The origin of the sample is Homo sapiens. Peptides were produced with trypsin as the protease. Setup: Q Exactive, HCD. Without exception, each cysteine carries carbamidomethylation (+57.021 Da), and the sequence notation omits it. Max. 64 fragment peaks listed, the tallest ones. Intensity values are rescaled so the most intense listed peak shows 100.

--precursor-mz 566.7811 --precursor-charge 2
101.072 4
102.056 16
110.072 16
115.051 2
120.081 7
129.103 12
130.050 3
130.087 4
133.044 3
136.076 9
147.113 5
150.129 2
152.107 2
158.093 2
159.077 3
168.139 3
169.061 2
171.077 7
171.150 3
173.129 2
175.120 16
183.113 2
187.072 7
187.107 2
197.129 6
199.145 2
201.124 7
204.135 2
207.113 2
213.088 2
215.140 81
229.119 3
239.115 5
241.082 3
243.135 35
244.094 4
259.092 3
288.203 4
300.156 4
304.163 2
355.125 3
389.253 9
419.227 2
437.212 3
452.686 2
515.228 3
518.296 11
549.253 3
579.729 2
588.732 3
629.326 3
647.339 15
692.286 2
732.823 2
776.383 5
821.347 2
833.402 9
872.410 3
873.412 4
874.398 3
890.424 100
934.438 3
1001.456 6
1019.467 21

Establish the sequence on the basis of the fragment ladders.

Precursor m/z 566.7811 at 2+ works out to 1131.548 Da neutral mass.

y series (read from the C-terminus; start 19.018, water plus a proton):
y1 175.120: +156.102 = R
y2 288.203: +113.083 = L/I
y3 389.253: +101.050 = T
y4 518.296: +129.043 = E
y5 647.339: +129.043 = E
y6 776.383: +129.044 = E
y7 833.402: +57.019 = G
y8 890.424: +57.022 = G
y9 1019.467: +129.043 = E
The whole peptide (MH+) lies 113.09 above the last y ion, matching L/I

Here is the b series, read from the N-terminus and starting from a proton (1.007):
b2 243.135: +242.128 = perhaps E + L/I, or K + N (order unknown)
b3 300.156: +57.021 = G

Peptide: LEGGEEETLR | calculated mass: 1131.541 Da. The ladders do not distinguish L from I.

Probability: 99%
Peaks accounted for: 102.056 is immonium E, 115.051 is int(GG), 158.093 is y1-NH3, 159.077 is int(EG-CO), 169.061 is int(EG-H2O), 175.120 is y1, 187.072 is int(EG), 215.140 is a2, 241.082 is int(EE-H2O), 243.135 is b2, 244.094 is int(EGG), 259.092 is int(EE), 288.203 is y2, 300.156 is b3, 389.253 is y3, 518.296 is y4, 629.326 is y5-H2O, 647.339 is y5, 776.383 is y6, 833.402 is y7, 872.410 is y8-H2O, 890.424 is y8, 1001.456 is y9-H2O, 1019.467 is y9